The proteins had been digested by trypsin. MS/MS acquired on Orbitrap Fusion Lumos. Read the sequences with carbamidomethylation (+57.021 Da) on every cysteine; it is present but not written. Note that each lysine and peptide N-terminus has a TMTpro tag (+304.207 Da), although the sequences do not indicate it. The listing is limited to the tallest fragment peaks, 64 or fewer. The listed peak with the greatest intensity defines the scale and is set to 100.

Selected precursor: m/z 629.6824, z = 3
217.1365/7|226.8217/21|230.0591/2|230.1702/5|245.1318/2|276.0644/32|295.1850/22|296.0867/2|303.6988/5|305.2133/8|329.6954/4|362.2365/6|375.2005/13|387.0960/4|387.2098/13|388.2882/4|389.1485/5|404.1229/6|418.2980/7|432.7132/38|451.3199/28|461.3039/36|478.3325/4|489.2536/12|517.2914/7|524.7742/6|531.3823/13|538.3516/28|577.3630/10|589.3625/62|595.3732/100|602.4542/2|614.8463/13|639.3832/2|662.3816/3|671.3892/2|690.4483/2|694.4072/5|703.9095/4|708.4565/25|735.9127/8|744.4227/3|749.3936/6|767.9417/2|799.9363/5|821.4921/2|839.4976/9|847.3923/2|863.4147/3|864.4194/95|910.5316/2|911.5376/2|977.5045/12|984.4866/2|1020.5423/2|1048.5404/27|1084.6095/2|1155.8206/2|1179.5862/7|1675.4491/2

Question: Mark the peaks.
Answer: 217.1365 [internal MI-CO], 245.1318 [internal MI], 276.0644 [internal CD], 305.2133 [whole tag], 362.2365 [b1], 389.1485 [internal CDL], 404.1229 [internal QCD], 451.3199 [y1], 461.3039 [b2], 538.3516 [y2], 577.3630 [y3-H2O], 589.3625 [b3], 595.3732 [y3], 690.4483 [y4-H2O], 708.4565 [y4], 749.3936 [b4], 821.4921 [y5-H2O], 839.4976 [y5], 847.3923 [b5-NH3], 864.4194 [b5], 910.5316 [y6], 911.5376 [y6 isotope], 977.5045 [b6], 1020.5423 [a7], 1048.5404 [b7], 1179.5862 [b8]

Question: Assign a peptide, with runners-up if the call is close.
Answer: GVQCDLAMIGSK
Confidence: almost certain, 99%

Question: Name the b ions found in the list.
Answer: b1, b2, b3, b4, b5, b6, b7 and b8.